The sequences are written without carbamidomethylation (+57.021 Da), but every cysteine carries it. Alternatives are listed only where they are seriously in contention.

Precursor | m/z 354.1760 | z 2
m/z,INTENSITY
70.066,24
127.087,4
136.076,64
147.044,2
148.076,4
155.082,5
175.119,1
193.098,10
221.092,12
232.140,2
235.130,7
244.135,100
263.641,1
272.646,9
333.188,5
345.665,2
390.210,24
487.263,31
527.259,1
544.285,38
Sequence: YGPGTGR
Est. probability: 0.99
Modified residues: none | Backbone bonds with an ion: 6 of 6 | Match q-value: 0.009 | Protein: Lysyl oxidase homolog 3 (LOXL3, P58215) | Location: 100-106 | Species: Homo sapiens
Interpreted peaks: [(70.066, "imm P"), (127.087, "internal GP-CO"), (136.076, "imm Y"), (155.082, "internal GP"), (175.119, "y1"), (193.098, "a2"), (221.092, "b2"), (232.140, "y2"), (235.130, "y5-H2O++"), (244.135, "y5++"), (263.641, "y6-H2O++"), (272.646, "y6++"), (333.188, "y3"), (345.665, "prec-NH3++"), (390.210, "y4"), (487.263, "y5"), (527.259, "y6-NH3"), (544.285, "y6")]

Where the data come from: The sample under study is from Homo sapiens. Proteolysis: trypsin. Which fragmentation method? HCD.